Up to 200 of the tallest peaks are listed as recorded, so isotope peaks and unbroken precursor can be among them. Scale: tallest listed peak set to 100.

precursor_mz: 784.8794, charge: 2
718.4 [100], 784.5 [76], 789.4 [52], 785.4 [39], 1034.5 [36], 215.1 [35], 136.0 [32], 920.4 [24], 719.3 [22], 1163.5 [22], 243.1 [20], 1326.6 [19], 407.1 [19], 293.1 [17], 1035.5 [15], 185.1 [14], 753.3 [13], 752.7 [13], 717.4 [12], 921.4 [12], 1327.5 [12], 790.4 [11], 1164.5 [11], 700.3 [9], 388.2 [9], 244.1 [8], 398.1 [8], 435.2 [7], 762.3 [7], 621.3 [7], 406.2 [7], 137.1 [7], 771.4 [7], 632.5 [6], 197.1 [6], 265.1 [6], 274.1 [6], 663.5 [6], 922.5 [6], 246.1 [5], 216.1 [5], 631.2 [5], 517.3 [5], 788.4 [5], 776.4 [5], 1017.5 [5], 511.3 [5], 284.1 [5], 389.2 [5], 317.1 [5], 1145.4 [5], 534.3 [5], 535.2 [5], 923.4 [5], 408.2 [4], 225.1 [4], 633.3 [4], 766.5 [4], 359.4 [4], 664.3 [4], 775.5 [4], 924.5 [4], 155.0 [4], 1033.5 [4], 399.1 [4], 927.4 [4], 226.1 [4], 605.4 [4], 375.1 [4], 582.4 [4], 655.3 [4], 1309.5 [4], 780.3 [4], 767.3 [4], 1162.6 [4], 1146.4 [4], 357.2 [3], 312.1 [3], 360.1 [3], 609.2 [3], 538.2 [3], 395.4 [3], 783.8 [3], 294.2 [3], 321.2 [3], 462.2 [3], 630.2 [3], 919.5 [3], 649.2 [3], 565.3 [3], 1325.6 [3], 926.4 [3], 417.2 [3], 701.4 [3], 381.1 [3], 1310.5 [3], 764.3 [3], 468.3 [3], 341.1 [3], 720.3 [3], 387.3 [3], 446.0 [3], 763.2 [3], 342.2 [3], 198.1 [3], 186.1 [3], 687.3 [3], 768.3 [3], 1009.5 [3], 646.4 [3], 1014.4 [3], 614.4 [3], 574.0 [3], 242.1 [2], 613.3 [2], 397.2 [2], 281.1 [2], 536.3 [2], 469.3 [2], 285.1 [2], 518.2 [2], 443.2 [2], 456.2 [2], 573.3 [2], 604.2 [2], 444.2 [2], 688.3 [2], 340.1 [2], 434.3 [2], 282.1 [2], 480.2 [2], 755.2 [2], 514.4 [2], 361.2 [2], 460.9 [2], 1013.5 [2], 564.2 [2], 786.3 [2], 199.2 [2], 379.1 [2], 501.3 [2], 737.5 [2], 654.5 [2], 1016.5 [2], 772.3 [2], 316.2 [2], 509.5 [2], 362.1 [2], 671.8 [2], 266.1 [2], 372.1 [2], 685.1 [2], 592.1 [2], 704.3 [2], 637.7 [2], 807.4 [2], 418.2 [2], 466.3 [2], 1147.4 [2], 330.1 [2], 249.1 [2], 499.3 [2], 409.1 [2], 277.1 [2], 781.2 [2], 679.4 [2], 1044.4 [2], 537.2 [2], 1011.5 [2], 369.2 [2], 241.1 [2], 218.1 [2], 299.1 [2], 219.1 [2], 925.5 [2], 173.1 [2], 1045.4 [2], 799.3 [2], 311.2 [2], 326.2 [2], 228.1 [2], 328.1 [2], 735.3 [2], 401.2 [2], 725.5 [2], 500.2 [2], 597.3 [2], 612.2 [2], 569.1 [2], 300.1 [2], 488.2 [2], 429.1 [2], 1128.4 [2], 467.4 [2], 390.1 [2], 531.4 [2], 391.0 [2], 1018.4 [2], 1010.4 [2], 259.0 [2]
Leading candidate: EIYENMAPGENK(+8.01)R(+10.01) (0.99)
Modified residues: a heavy SILAC label on K12 and a heavy SILAC label on R13 | Elemental formula: C53[13C]12H103N13[15N]6O23S | Monoisotopic mass: 1567.7420 Da | Precursor mass error: +1.5 ppm | Bonds covered: 10 of 12 | Source protein: 26S proteasome non-ATPase regulatory subunit 2 (PSMD2, Q13200)
Explained peaks: immonium Y = 136.0; y1 = 185.1; a2 = 215.1; b2-18 = 225.1; b2 = 243.1; y2 = 321.2; b3-18 = 388.2; b3 = 406.2; y3 = 435.2; y4 = 564.2; b5-18 = 631.2; b5 = 649.2; y6-18 = 700.3; y6 = 718.4; y6 M+1 = 719.3; b6-18 = 762.3; y7-18 = 771.4; b6 = 780.3; b6 M+1 = 781.2; y7 = 789.4; y7 M+1 = 790.4; y8 = 920.4; y8 M+1 = 921.4; y9-18 = 1016.5; y9-17 = 1017.5; y9-17 M+1 = 1018.4; y9 = 1034.5; y9 M+1 = 1035.5; y10 = 1163.5; y10 M+1 = 1164.5; y11 = 1326.6; y11 M+1 = 1327.5

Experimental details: The origin of the sample is Homo sapiens. Mass spectrometer: Orbitrap Fusion. The fragment scans are low resolution (about ±0.5 m/z).